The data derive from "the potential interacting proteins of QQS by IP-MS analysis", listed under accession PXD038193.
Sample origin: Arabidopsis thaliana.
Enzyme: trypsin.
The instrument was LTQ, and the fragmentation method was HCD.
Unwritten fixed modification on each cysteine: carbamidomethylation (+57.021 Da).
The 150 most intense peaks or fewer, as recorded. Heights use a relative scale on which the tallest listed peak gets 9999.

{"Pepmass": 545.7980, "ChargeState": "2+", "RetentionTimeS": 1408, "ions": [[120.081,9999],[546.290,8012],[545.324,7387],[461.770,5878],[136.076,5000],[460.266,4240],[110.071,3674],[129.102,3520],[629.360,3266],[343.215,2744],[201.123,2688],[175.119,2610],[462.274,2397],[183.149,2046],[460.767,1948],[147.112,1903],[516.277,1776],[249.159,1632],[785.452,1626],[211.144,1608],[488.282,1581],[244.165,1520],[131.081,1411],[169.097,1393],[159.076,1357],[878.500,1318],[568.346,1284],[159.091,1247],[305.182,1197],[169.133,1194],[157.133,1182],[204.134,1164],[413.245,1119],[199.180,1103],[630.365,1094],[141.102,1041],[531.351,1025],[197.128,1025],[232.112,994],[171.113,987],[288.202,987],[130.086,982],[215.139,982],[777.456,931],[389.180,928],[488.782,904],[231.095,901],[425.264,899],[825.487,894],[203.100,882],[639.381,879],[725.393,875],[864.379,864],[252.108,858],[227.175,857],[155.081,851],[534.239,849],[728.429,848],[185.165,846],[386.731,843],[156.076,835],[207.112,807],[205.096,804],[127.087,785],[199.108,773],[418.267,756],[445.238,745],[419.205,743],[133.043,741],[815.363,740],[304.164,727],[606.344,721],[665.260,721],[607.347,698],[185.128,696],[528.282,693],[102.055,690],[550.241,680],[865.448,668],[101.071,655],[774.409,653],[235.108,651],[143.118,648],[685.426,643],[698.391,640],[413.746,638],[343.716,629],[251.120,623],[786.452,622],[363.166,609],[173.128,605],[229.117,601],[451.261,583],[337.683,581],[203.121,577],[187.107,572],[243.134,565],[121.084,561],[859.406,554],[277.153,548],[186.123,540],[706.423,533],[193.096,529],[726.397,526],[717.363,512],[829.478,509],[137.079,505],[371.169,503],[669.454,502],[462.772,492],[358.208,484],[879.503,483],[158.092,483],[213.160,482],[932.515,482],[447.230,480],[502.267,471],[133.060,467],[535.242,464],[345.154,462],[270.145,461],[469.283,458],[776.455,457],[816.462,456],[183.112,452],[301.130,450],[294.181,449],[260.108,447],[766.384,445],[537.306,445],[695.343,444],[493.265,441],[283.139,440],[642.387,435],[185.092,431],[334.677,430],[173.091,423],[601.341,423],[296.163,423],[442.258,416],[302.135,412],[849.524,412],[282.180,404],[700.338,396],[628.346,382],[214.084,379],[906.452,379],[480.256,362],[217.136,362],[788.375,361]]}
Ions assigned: immonium F (120.081) | immonium F iso1 (121.084) | y1-H2O (129.102) | y1-NH3 (130.086) | a2 (131.081) | y1 (147.112) | b2 (159.076) | y2 (244.165) | internal FGV (304.164) | b4-H2O (345.154) | y3 (358.208) | b4 (363.166) | y4 (445.238) | y5 (516.277) | b7-H2O (628.346) | y6 (629.360) | y6 iso1 (630.365) | y7 (728.429) | y8 (785.452) | y8 iso1 (786.452) | y9 (932.515)
Likeliest peptide: SAFGVIASNPK [99%]
Modified residues: none
Calculated monoisotopic mass: 1089.5819 Da
Intensity explained: 21%
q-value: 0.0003
Order not fixed by the main ion series: S1-A2